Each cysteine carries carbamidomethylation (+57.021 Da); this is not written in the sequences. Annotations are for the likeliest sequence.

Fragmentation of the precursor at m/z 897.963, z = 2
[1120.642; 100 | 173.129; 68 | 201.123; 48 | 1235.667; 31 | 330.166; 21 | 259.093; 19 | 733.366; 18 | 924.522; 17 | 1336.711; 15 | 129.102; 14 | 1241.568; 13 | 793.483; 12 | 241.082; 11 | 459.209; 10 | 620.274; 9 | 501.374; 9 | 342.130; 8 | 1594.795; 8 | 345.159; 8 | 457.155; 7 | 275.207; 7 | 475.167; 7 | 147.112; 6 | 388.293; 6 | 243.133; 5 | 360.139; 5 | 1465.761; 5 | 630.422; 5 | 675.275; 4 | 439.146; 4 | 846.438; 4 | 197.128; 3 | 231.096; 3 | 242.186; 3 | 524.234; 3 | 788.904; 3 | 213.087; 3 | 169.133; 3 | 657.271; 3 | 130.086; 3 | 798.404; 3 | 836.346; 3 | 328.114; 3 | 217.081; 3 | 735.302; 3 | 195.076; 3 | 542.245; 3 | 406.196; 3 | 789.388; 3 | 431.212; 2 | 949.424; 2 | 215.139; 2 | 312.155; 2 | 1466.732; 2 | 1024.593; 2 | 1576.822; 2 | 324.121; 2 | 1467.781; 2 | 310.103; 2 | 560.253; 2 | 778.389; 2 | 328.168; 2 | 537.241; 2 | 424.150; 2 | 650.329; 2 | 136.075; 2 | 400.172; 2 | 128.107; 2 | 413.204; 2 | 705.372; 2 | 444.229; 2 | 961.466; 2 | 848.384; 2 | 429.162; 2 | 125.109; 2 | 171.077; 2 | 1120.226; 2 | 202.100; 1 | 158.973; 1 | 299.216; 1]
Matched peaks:
129.10 → y1-H2O
130.09 → y1-NH3
136.08 → immonium Y
147.11 → y1
169.13 → internal PV-CO
173.13 → a2
197.13 → internal PV
201.12 → b2
213.09 → internal DP
215.14 → internal LE-CO
217.08 → internal TD
231.10 → internal ET
241.08 → internal EE-H2O
242.19 → internal LK
243.13 → internal LE
259.09 → internal EE
275.21 → y2
312.16 → b3-H2O
328.17 → internal PVM
330.17 → b3
342.13 → internal EET-H2O
360.14 → internal EET
388.29 → y3
406.20 → internal YEI
413.20 → internal TDPV
424.15 → internal MYE
431.21 → a4
459.21 → b4
475.17 → internal EETD
501.37 → y4
537.24 → internal MYEI
542.25 → b5-H2O
560.25 → b5
620.27 → internal PVMYE
630.42 → y5
657.27 → b6-H2O
675.28 → b6
788.90 → y13-H2O 2+
789.39 → y13-NH3 2+
793.48 → y6
924.52 → y7
1120.64 → y9
1235.67 → y10
1336.71 → y11
1465.76 → y12
1594.80 → y13
Top candidate: SLEETDPVMYEILKK, probability 99%
Modified residues: none | Molecular formula: C80H131N17O27S | Monoisotopic mass: 1793.9121 Da | Share of listed intensity explained: 82% | Bonds covered: 12 of 14 | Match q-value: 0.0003 | Taxon: Nematostella vectensis | Order taken from the database: S1-L2, P7-V8

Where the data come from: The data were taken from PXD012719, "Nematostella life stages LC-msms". In terms of species, the sample is from Nematostella vectensis. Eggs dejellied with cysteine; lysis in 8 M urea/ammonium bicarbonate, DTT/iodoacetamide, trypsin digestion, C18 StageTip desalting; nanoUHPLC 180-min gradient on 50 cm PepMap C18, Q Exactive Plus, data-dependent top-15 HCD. The proteins were cleaved with trypsin. Charge deconvolution was applied to those fragments whose charge was readable.